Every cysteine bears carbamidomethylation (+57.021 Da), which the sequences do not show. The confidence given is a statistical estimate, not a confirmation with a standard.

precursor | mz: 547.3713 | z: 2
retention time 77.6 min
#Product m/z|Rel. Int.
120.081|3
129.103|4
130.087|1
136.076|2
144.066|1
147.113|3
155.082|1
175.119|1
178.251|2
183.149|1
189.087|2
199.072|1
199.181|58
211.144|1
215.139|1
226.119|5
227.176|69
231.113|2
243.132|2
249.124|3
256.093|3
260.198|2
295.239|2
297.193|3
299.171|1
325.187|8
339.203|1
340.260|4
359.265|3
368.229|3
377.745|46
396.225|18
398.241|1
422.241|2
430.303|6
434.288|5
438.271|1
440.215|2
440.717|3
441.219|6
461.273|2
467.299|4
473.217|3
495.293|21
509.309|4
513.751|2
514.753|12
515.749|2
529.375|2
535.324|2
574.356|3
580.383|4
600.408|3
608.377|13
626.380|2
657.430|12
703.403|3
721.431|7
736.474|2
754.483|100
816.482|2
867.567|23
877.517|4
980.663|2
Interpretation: IIIPGAVAVLK 0.99
Formula: C53H96N12O12 | Precursor mass error: +0.9 ppm | Intensity explained: 77% | Order not fixed by the main ion series: none
Assigned peaks:
- y8, 754.483
- b2, 227.176
- a2, 199.181
- y8++, 377.745
- y9, 867.567
- internal PGAVAV, 495.293
- internal PGAVA, 396.225
- y7, 657.430
- internal PGAV, 325.187
- y4, 430.303
- y9++, 434.288
- internal PGA, 226.119
- y1-H2O, 129.103
- b3, 340.260
- y1, 147.113
- y3, 359.265
- y6, 600.408
- y5, 529.375
- y2, 260.198
- y1-NH3, 130.087
- internal PG, 155.082
- internal GAVA, 299.171
- internal IP-CO, 183.149
- internal IP, 211.144
- internal IPGA, 339.203
Probable co-eluting peptide: EFLEILNSK (2+, m/z 546.80): y4 461.273, y5 574.356, y6 703.403, y7 816.482

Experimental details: Species of origin: Moorella thermoacetica ATCC 39073. Experimental condition: strain: ATCC 39073. The digest was prepared with trypsin. The instrument was Orbitrap Fusion Lumos, and the fragmentation method was HCD.